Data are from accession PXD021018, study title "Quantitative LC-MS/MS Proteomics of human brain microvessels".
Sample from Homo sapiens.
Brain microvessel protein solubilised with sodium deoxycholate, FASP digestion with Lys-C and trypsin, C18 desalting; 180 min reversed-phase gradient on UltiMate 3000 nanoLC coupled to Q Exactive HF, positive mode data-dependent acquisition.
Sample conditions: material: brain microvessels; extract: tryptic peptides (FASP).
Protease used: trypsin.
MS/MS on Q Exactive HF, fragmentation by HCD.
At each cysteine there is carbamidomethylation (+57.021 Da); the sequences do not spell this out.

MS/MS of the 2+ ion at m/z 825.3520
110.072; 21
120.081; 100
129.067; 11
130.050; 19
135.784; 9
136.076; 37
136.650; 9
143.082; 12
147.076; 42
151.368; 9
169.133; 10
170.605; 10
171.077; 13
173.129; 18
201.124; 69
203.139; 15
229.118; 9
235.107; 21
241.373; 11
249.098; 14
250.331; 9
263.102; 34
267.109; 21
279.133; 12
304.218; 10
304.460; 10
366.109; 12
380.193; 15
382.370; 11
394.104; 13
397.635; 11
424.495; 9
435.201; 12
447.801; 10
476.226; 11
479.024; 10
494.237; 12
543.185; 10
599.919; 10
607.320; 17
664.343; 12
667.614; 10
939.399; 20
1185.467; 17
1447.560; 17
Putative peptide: EHINLGCDMDFDIA, 0.99
PTMs: only the fixed ones | Formula: C69H104N18O25S2 | Theoretical neutral mass: 1648.6861 Da | Precursor error: +2.0 ppm | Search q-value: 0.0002 | Neutral mass: 1648.689 Da | Order not shown by the fragments: E1-H2, C7-D8, M9-D10, F11-D12, I13-A14
Annotated peaks: 110.07 H immonium, 120.08 F immonium, 203.14 y_2, 249.10 b_2-H2O, 267.11 b_2, 380.19 b_3, 476.23 b_4-H2O, 494.24 b_4, 607.32 b_5, 664.34 b_6, 939.40 b_8, 1185.47 b_10, 1447.56 b_12